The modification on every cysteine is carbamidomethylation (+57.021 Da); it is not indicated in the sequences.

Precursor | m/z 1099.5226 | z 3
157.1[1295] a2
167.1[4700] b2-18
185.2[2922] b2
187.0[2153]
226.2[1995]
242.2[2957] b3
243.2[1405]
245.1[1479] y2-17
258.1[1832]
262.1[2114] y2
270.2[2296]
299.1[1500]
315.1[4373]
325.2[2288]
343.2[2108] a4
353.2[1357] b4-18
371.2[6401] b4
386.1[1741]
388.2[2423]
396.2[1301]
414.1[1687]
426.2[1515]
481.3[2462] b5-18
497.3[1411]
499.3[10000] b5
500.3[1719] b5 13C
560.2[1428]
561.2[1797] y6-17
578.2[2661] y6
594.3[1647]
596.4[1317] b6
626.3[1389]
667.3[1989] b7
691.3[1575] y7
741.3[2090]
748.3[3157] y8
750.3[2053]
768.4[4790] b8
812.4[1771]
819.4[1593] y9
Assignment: [Acetyl]-AAGEQPATPQVTAEDASASLAELLNAGLGGSDNE [possible]

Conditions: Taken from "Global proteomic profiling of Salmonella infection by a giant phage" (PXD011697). Source organism: Salmonella phage SPN3US. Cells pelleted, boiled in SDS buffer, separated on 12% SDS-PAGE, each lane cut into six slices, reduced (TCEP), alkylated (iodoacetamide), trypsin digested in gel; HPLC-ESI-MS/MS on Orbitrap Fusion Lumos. Sample conditions: material: cells; medium: M9CA medium with glucose. Digest: trypsin. Measured on Orbitrap Fusion Lumos. Fragment masses are of low resolution, good to about 0.5 m/z.